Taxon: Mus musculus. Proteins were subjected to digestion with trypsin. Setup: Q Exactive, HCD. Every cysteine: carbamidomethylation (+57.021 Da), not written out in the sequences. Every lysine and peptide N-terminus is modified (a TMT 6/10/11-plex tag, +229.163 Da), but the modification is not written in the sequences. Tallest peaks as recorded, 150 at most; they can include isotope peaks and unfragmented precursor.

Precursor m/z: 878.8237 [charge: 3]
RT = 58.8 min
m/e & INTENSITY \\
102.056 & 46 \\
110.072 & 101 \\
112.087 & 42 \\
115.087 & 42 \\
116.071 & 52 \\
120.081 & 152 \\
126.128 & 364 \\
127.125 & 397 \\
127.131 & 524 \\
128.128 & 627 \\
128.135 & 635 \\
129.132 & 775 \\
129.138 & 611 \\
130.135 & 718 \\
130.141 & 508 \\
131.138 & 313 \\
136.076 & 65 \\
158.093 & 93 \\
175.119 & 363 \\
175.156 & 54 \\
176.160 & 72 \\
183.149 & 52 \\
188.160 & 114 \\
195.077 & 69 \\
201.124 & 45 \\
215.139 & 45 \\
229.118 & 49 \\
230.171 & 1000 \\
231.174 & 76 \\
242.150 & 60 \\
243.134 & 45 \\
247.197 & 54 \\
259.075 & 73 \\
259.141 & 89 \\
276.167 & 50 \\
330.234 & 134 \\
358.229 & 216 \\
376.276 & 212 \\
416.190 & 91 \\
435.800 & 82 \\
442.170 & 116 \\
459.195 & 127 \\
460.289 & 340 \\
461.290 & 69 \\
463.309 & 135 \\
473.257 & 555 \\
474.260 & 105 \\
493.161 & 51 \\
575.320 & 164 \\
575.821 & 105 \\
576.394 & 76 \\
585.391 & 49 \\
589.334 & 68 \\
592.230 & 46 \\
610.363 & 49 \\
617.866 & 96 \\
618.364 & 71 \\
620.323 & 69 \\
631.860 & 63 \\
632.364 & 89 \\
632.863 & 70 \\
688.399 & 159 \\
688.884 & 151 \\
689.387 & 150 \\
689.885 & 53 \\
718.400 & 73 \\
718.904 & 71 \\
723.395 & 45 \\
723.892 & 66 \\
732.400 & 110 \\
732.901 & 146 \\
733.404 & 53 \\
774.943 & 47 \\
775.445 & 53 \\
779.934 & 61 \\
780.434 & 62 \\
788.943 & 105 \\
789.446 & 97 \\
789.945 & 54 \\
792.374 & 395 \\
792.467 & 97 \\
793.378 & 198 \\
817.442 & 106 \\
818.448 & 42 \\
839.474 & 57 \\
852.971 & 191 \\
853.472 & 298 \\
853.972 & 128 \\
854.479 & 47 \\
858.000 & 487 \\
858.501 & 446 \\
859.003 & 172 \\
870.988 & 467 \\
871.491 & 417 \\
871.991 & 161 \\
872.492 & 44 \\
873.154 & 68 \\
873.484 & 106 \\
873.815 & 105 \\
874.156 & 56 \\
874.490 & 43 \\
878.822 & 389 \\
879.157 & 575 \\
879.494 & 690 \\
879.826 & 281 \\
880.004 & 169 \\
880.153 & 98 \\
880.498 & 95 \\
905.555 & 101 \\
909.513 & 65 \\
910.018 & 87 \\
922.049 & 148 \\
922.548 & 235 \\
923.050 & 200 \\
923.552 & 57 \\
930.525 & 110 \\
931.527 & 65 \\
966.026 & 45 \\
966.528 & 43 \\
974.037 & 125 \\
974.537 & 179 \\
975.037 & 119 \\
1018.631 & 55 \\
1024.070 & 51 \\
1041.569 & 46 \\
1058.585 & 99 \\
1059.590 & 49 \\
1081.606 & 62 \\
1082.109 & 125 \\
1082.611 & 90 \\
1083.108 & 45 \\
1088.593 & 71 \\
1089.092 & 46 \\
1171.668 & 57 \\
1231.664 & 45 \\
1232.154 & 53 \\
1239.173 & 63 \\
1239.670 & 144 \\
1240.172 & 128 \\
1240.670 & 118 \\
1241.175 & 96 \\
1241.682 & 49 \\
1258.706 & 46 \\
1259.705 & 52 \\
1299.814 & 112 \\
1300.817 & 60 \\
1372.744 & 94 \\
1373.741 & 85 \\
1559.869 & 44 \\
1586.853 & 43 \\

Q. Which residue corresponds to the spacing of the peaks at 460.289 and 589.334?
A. Observed 129.045, residue mass 129.043, matched to glutamate (E).

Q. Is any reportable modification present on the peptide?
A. No, there is none to report.

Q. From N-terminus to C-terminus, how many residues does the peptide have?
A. 19 residues long.

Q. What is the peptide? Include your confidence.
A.
1) QDFGDKINSLQLEVEALTR, almost certain, 99%

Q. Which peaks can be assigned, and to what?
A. imm(E) at 102.056 | imm(R-17) at 112.087 | imm(F) at 120.081 | reporter ion at 126.128 | reporter ion at 127.125 | reporter ion at 127.131 | reporter ion at 128.128 | reporter ion at 128.135 | reporter ion at 129.132 | reporter ion at 129.138 | reporter ion at 130.135 | reporter ion at 130.141 | reporter ion at 131.138 | y1-17 at 158.093 | y1 at 175.119 | internal-SL at 201.124 | internal-LT at 215.139 | internal-EV at 229.118 | tag ion at 230.171 | tag ion isotope at 231.174 | internal-LQ at 242.150 | internal-LE at 243.134 | y2-17 at 259.141 | y2 at 276.167 | a1 at 330.234 | b1 at 358.229 | y4 at 460.289 | y4 isotope at 461.290 | b2 at 473.257 | b2 isotope at 474.260 | b6^2+ at 575.320 | b6^2+ isotope at 575.821 | internal-KIN at 585.391 | y5 at 589.334 | b3 at 620.323 | b7^2+ at 631.860 | b7^2+ isotope at 632.364 | b7^2+ 2nd isotope at 632.863 | y6 at 688.399 | b8^2+ at 688.884 | b8^2+ isotope at 689.387 | b8^2+ 2nd isotope at 689.885 | b9-18^2+ at 723.395 | b9-17^2+ at 723.892 | b9^2+ at 732.400 | b9^2+ isotope at 732.901 | b9^2+ 2nd isotope at 733.404 | b10-18^2+ at 779.934 | b10-18^2+ isotope at 780.434 | b10^2+ at 788.943 | b10^2+ isotope at 789.446 | b10^2+ 2nd isotope at 789.945 | b5 at 792.374 | b5 isotope at 793.378 | y7 at 817.442 | y7 isotope at 818.448 | b11^2+ at 852.971 | b11^2+ isotope at 853.472 | b11^2+ 2nd isotope at 853.972 | b11^2+ 3rd isotope at 854.479 | precursor-17^3+ at 873.154 | precursor-17^3+ isotope at 873.484 | precursor-17^3+ 2nd isotope at 873.815 | precursor-17^3+ 3rd isotope at 874.156 | precursor^3+ at 878.822 | precursor^3+ isotope at 879.157 | precursor^3+ 2nd isotope at 879.494 | precursor^3+ 3rd isotope at 879.826 | b12^2+ at 909.513 | b12^2+ isotope at 910.018 | y14^2+ at 922.049 | y14^2+ isotope at 922.548 | y14^2+ 2nd isotope at 923.050 | y14^2+ 3rd isotope at 923.552 | y8 at 930.525 | y8 isotope at 931.527 | b13^2+ at 974.037 | b13^2+ isotope at 974.537 | b13^2+ 2nd isotope at 975.037 | y9 at 1058.585 | y9 isotope at 1059.590 | y17^2+ at 1081.606 | y17^2+ isotope at 1082.109 | y17^2+ 2nd isotope at 1082.611 | y17^2+ 3rd isotope at 1083.108 | y10 at 1171.668 | y11 at 1258.706 | y11 isotope at 1259.705 | y12 at 1372.744 | y12 isotope at 1373.741

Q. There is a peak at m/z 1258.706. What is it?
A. The identity of the m/z 1258.706 peak is y11: the last 11 residues (SLQLEVEALTR), charge 1+.

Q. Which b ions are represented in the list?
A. b1, b2, b3, b5, b6, b7, b8, b9, b10, b11, b12 and b13.